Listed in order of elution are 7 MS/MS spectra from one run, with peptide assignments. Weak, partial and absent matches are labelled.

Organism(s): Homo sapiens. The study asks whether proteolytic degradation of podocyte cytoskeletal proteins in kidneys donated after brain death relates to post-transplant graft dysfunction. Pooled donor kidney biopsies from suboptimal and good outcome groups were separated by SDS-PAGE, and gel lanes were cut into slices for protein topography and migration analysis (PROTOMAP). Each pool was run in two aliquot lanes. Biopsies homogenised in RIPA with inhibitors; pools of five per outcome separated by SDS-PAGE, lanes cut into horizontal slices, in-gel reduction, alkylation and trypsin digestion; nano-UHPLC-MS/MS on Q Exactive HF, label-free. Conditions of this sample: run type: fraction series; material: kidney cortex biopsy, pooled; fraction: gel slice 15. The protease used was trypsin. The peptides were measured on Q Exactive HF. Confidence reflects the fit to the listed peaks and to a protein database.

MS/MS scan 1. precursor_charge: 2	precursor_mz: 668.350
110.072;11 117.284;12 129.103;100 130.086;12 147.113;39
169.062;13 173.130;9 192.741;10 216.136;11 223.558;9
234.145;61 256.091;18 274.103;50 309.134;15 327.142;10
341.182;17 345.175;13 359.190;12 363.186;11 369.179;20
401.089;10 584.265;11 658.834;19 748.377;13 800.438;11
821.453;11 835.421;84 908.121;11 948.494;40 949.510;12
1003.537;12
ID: EGSLLSKQEESK with an M+1 precursor (0.99)
Modified residues: none
Calculated monoisotopic mass: 1333.6725 Da
Backbone bonds with an ion: 7 of 11
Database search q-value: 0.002
Protein's organism: Homo sapiens
Precursor neutral mass: 1334.685 Da (M+1 peak)
Stretches of unproven order: E1-S3, K7-E9
Fragment matches: y1-H2O = 129.103 | y1-NH3 = 130.086 | y1 = 147.113 | b2-H2O = 169.062 | y2-H2O = 216.136 | y2 = 234.145 | b3-H2O = 256.091 | b3 = 274.103 | y3-H2O = 345.175 | y3 = 363.186 | b4-H2O = 369.179 | p-H2O^2+ = 658.834 | y6 = 748.377 | y7 = 835.421 | y8 = 948.494

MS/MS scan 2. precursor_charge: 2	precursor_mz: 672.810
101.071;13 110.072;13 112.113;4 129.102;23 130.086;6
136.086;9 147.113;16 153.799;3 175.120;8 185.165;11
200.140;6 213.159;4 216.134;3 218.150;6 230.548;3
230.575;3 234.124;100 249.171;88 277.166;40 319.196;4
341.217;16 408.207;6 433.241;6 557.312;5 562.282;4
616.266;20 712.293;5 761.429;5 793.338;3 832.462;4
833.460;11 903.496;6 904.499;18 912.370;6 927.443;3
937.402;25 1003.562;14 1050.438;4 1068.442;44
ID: (+26.02)-IHMGSC(+57.02)AENTAK (0.60); something unlisted (0.40)
Precursor neutral mass: 1343.605 Da
Fragment matches: imm(H) = 110.072 | a1 = 112.113 | y1-H2O = 129.102 | y1-NH3 = 130.086 | y1 = 147.113 | y2-H2O = 200.140 | y2 = 218.150 | a2 = 249.171 | b2 = 277.166 | y3 = 319.196 | b3 = 408.207 | y4 = 433.241 | y5 = 562.282 | b6 = 712.293 | y7 = 793.338 | b8 = 912.370 | y9 = 937.402 | y10-H2O = 1050.438 | y10 = 1068.442

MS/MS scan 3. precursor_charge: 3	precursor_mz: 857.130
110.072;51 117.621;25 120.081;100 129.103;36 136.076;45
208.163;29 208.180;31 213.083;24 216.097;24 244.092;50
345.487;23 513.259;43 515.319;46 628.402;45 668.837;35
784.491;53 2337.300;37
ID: NEVFHREIISEMGELGVLGPTIK with an M+1 precursor (0.60); something unlisted (0.40)
Precursor neutral mass: 2568.368 Da (M+1 peak)
Fragment matches: imm(H) = 110.072 | imm(F) = 120.081 | y1-H2O = 129.103 | a2 = 216.097 | b2 = 244.092 | b8^2+ = 513.259 | y5 = 515.319 | y6 = 628.402 | b11-H2O^2+ = 668.837 | y8 = 784.491

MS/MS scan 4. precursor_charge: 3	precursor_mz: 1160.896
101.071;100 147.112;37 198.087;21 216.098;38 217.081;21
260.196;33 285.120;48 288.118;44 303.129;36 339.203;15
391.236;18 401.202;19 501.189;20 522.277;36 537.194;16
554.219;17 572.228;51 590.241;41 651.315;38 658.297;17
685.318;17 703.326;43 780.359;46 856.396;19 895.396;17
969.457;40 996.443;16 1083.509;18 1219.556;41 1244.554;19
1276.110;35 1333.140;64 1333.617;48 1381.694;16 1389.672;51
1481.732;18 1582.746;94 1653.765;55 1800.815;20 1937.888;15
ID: SSQSEALLNITNN(+0.98)GIHFAPLQTFTDEEMMIK (0.80); SSQSEALLNITN(+0.98)NGIHFAPLQTFTDEEMMIK (0.15)
Protein's organism: Homo sapiens
Precursor neutral mass: 3479.666 Da
Fragment matches for the first candidate: imm(Q) = 101.071 | y1 = 147.112 | int. SQ-H2O = 198.087 | int. SQ = 216.098 | int. SE = 217.081 | y2 = 260.196 | b3-H2O = 285.120 | int. SEA = 288.118 | b3 = 303.129 | int. PLQ = 339.203 | y3 = 391.236 | int. SEAL = 401.202 | b5-H2O = 501.189 | y4 = 522.277 | b6-H2O = 572.228 | b6 = 590.241 | y5 = 651.315 | b7-H2O = 685.318 | b7 = 703.326 | y6 = 780.359 | y7 = 895.396 | y16^2+ = 969.457 | y8 = 996.443 | y21^2+ = 1219.556 | y10 = 1244.554 | y22^2+ = 1276.110 | y23^2+ = 1333.140 | y24^2+ = 1389.672 | y26^2+ = 1481.732 | y13 = 1582.746

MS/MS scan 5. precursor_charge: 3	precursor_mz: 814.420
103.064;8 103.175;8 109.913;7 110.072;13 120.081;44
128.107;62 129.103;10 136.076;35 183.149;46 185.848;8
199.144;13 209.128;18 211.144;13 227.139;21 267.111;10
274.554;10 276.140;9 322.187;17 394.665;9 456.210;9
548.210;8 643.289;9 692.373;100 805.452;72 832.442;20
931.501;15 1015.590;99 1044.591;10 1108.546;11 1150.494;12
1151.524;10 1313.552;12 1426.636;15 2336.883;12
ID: (+42.01)-IANDNSLNHEYLPILGLAEFR (0.35); something unlisted (0.65)
Precursor neutral mass: 2440.238 Da
Fragment matches: imm(H) = 110.072 | imm(F) = 120.081 | a1 = 128.107 | imm(Y) = 136.076 | int. LP-CO = 183.149 | a2 = 199.144 | b2-H2O = 209.128 | int. LP = 211.144 | b2 = 227.139 | y2 = 322.187 | b4 = 456.210 | y6 = 692.373 | y7 = 805.452 | y9 = 1015.590 | b10 = 1150.494 | b11 = 1313.552 | b12 = 1426.636

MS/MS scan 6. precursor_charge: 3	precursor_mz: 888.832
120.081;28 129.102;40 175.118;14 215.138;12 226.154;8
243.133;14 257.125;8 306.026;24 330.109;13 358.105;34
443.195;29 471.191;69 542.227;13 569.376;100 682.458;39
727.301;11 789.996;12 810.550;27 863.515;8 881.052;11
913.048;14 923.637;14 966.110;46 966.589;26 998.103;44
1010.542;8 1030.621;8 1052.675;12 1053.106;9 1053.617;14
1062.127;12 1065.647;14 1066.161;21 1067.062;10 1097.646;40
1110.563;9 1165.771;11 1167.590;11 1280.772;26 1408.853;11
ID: C(+39.99)DVIAQGIVM(+15.99)AVKDLEIKIPVVVR (0.70); something unlisted (0.30)
Precursor neutral mass: 2663.474 Da
Fragment matches: y1 = 175.118 | int. LE-CO = 215.138 | int. LE = 243.133 | int. AQG = 257.125 | a3 = 330.109 | b3 = 358.105 | a4 = 443.195 | b4 = 471.191 | b5 = 542.227 | y5 = 569.376 | y6 = 682.458 | b7 = 727.301 | y14^2+ = 789.996 | y7 = 810.550 | y15^2+ = 863.515 | y16-CH4SO^2+ = 881.052 | y16^2+ = 913.048 | y8 = 923.637 | y18^2+ = 998.103 | y9 = 1052.675 | y19-NH3^2+ = 1053.617 | y19^2+ = 1062.127 | y20-CH4SO^2+ = 1065.647 | y20^2+ = 1097.646 | y10 = 1165.771 | y11 = 1280.772

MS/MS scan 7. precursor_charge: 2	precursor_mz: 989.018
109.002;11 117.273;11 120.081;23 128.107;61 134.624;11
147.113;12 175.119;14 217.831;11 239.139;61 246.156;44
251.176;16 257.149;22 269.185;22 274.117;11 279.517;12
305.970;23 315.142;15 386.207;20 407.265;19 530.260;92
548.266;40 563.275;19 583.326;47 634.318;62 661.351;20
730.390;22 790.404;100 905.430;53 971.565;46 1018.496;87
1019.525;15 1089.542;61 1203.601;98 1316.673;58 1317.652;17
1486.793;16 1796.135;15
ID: (+42.01)-LTFSGLLNALDGVASTEAR (0.90)
Modified residues: acetylation on the N-terminus
Calculated monoisotopic mass: 1976.0215 Da
Backbone bonds with an ion: 13 of 18
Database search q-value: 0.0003
Protein's organism: Homo sapiens
Precursor neutral mass: 1976.021 Da
Stretches of unproven order: L1-T2, F3-S4, G12-V13, S15-E17
Fragment matches: imm(F) = 120.081 | a1 = 128.107 | y1 = 175.119 | b2-H2O = 239.139 | y2 = 246.156 | b2 = 257.149 | b3-H2O = 386.207 | b5-H2O = 530.260 | b5 = 548.266 | y5 = 563.275 | y6 = 634.318 | b6 = 661.351 | y8 = 790.404 | y9 = 905.430 | y10 = 1018.496 | y11 = 1089.542 | y12 = 1203.601 | y13 = 1316.673 | y15 = 1486.793